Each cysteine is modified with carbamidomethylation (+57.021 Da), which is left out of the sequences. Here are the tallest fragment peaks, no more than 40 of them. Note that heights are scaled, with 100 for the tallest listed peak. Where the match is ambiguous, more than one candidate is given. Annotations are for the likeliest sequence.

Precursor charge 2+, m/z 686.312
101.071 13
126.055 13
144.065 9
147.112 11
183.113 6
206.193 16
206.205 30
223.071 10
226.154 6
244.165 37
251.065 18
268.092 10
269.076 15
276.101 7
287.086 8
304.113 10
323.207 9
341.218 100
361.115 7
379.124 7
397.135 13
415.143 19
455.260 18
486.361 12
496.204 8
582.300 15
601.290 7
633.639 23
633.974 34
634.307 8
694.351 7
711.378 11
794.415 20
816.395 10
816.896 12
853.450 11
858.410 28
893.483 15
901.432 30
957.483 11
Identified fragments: y1 +K (147.112), y2 +P (244.165), y3 +P (341.218), y4 +N (455.260), y6 +QQ (711.378), y7 +M(+15.99) (858.410), y8 +V (957.483), b2 +(+42.01)-ED (287.086), b3 +Q (415.143), y2-H2O (226.154), y3-H2O (323.207), y6-NH3 (694.351), y7-CH4SO (794.415), y8-CH4SO (893.483), b2-H2O (269.076), b3-H2O (397.135), b4-H2O (496.204), a1 (144.065), internal M(+15.99)Q (276.101), imm Q (101.071)
Shortlist:
1) (+42.01)-EDQVM(+15.99)QQNPPK: fair
Neutral mass: 1370.609 Da

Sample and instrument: The biological material was derived from Mus musculus. Digestion enzyme: trypsin. Instrument used: Q Exactive. Fragmentation used: HCD.